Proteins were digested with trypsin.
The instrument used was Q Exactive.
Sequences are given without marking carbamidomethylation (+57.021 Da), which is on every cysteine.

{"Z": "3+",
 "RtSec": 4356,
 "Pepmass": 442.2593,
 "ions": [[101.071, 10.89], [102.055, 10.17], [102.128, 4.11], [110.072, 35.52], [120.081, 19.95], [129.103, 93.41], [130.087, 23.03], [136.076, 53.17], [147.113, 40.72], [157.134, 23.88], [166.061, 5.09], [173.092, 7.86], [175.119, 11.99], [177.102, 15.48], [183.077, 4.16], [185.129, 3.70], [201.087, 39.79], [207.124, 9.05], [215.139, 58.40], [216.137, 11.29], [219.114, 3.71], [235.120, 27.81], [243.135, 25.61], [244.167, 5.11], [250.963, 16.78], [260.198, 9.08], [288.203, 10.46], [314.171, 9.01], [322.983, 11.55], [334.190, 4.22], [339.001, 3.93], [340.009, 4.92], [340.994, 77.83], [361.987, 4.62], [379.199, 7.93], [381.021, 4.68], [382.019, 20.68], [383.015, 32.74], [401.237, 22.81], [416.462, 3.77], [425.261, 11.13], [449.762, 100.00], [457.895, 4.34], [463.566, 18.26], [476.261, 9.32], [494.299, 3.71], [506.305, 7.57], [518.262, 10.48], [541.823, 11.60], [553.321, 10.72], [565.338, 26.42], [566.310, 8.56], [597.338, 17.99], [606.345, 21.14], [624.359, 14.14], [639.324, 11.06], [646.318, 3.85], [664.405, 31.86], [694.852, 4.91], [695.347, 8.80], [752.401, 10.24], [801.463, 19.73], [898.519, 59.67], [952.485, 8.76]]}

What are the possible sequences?
* IEALPHVAAYLK (confidence 99%)

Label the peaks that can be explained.
imm(E) at 102.055; imm(H) at 110.072; y1-H2O at 129.103; y1-NH3 at 130.087; imm(Y) at 136.076; y1 at 147.113; int AL-CO at 157.134; int EA-CO at 173.092; int EA-H2O at 183.077; int AL at 185.129; int EA at 201.087; int PH-CO at 207.124; a2 at 215.139; int PH at 235.120; b2 at 243.135; y2 at 260.198; b3 at 314.171; int PHV at 334.190; y7^2 at 401.237; y8^2 at 449.762; int PHVAA at 476.261; y4 at 494.299; y9^2 at 506.305; y10^2 at 541.823; y5 at 565.338; y11-H2O^2 at 597.338; y11^2 at 606.345; int PHVAAY at 639.324; y6 at 664.405; y7 at 801.463; y8 at 898.519
Apparently also in the isolation window: SKYPCHQELAQHLR, charge 4, m/z 442.47; its peaks: y1 at 175.119; y2 at 288.203; b3 at 379.199; y3 at 425.261; y4 at 553.321; y5 at 624.359